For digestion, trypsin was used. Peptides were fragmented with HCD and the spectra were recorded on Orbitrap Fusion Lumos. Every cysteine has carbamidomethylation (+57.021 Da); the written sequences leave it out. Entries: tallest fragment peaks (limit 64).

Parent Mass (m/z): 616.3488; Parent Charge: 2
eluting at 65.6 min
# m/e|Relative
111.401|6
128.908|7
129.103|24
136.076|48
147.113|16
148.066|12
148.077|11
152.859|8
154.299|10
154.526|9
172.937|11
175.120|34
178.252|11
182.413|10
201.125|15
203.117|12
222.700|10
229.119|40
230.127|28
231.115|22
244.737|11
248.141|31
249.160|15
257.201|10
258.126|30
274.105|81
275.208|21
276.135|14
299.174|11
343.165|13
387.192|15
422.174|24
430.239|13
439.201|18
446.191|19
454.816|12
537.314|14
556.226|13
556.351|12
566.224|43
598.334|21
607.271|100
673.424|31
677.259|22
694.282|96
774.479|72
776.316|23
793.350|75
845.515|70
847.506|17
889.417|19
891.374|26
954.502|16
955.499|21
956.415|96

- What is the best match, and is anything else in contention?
  TGDLATGDIIKK
Estimated probability: 99%
Other candidates: none in contention

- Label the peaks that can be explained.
  147.11: y1+
275.21: y2+
673.42: y6+
774.48: y7+
845.52: y8+
537.31: y10++
274.11: b3+
387.19: b4+
129.10: y1-H2O+

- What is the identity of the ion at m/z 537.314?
  The m/z 537.314 peak is y10++, meaning the last 10 residues (DLATGDIIKK), charge 2+.

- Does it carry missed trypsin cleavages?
  1; cleavage was missed after K11.

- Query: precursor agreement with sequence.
  m/z (calc) = 616.3483; error = +0.9 ppm.

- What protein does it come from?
  Glutamate-rich WD repeat-containing protein 1 (grwd-1, Q9N393), residues 241 to 252.